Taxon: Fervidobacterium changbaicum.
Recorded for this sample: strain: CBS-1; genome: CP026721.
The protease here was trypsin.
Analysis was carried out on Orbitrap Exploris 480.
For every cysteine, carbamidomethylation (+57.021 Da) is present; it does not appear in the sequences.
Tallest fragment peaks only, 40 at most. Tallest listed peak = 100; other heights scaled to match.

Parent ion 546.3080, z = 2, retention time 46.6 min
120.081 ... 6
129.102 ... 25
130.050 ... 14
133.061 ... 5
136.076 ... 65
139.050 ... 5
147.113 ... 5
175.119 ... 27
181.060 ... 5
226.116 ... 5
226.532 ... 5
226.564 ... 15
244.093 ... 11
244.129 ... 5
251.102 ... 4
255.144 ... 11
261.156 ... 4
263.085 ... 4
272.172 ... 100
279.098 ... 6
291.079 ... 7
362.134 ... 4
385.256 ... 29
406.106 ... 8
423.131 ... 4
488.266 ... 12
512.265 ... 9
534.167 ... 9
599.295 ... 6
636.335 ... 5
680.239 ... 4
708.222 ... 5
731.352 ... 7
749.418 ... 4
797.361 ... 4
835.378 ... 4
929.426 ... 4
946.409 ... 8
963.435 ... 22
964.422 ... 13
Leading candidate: KDVLVEFNK
Conf.: fairly confident
PTMs: none
Precursor error: -0.7 ppm
Measured neutral mass: 1090.601 Da
Cleavage: one end was not made by the enzyme
Order not fixed by the main ion series: K1-D2, V5-F7
Assigned peaks: 120.08 [imm(F)], 129.10 [y1-H2O], 147.11 [y1], 226.12 [b2-H2O], 244.13 [b2], 261.16 [y2], 636.34 [y5], 749.42 [y6]